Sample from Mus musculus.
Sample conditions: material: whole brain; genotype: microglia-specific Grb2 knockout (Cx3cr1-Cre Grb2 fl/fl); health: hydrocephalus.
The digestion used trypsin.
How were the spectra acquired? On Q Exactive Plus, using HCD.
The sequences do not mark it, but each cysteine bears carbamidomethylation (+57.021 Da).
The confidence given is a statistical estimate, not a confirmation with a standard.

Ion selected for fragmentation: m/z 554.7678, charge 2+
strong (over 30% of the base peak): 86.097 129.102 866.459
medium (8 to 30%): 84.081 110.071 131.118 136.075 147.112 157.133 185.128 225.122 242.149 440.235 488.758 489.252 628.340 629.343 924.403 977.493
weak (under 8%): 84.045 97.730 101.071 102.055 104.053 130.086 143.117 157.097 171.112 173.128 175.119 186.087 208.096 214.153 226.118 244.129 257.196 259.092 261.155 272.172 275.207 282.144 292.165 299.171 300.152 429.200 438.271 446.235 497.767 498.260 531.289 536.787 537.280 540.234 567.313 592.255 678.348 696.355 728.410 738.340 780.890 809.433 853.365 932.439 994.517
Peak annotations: 147.112 y1 +K | 261.155 y2 +N | 446.235 y4 +NA | 738.340 y6 +YE | 853.365 y7 +D | 924.403 y8 +A | 185.128 b2 +AL | 129.102 y1-18 | 130.086 y1-17 | 244.129 y2-17 | 157.133 a2 | 84.045 E-18 immonium | 84.081 K-17 immonium | 86.097 L/I immonium | 102.055 E immonium | 136.075 Y immonium
Sequences that fit:
1. ALADYENANK	99%
Modified residues: none
Elemental formula: C47H73N13O18
Precursor error: +1.3 ppm
Share of listed intensity explained: 45%
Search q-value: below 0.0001
From protein: Sorting nexin-32 (Snx32, Q80ZJ7)
Location: 314-323